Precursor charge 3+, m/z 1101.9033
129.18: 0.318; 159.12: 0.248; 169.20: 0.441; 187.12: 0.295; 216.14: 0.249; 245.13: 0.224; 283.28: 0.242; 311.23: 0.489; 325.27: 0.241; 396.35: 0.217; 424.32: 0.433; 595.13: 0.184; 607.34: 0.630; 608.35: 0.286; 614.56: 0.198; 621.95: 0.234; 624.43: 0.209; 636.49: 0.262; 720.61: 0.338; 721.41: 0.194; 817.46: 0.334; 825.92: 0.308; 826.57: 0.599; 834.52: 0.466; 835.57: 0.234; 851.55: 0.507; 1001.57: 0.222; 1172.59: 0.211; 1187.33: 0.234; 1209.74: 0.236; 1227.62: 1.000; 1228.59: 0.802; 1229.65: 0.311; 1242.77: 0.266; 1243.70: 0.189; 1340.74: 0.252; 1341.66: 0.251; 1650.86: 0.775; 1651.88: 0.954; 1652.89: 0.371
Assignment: QSPVKTPIPM(ox)SFQPVPGGVLPEALDTSHGTSI
ID confidence: 0.90
PTMs: oxidation on M10; Formula: C147H235N37O47S; Monoisotopic mass: 3302.6857 Da; Error: +0.7 ppm; Share of listed intensity explained: 49%; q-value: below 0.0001; From protein: Glutamate receptor ionotropic, delta-1 (Grid1, Q61627); Position in protein: 978-1009; Residues the ladder does not order: Q1-S2, P3-I8, P9-V15, P16-G18, P21-E22, A23-L24, D25-I32
Assigned peaks:
129.18: 0.318 (unassigned); 159.12: 0.248 (unassigned); 169.20: 0.441 (unassigned); 187.12: 0.295 (unassigned); 216.14: 0.249 (b_2); 245.13: 0.224 (unassigned); 283.28: 0.242 (unassigned); 311.23: 0.489 (unassigned); 325.27: 0.241 (unassigned); 396.35: 0.217 (unassigned); 424.32: 0.433 (unassigned); 595.13: 0.184 (unassigned); 607.34: 0.630 (unassigned); 608.35: 0.286 (unassigned); 614.56: 0.198 (y_12++); 621.95: 0.234 (unassigned); 624.43: 0.209 (b_6-NH3); 636.49: 0.262 (unassigned); 720.61: 0.338 (y_14++); 721.41: 0.194 (unassigned); 817.46: 0.334 (y_8); 825.92: 0.308 (y_17++); 826.57: 0.599 (unassigned); 834.52: 0.466 (b_8-NH3); 835.57: 0.234 (b_8-NH3 M+1); 851.55: 0.507 (b_8); 1001.57: 0.222 (y_10); 1172.59: 0.211 (unassigned); 1187.33: 0.234 (unassigned); 1209.74: 0.236 (unassigned); 1227.62: 1.000 (y_12); 1228.59: 0.802 (y_12 M+1); 1229.65: 0.311 (unassigned); 1242.77: 0.266 (unassigned); 1243.70: 0.189 (unassigned); 1340.74: 0.252 (y_13); 1341.66: 0.251 (y_13 M+1); 1650.86: 0.775 (y_17); 1651.88: 0.954 (y_17 M+1); 1652.89: 0.371 (unassigned)

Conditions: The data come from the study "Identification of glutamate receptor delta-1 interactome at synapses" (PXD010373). The sample under study is from Mus musculus. Experimental condition: strain: Swiss; material: brain synaptic membrane fraction; time: postnatal day 15; extract: immunoprecipitation, on-bead tryptic digest. The protease here was trypsin. Precursors were fragmented using HCD; instrument: Orbitrap Fusion Lumos. Fragment tolerance: 0.5 m/z.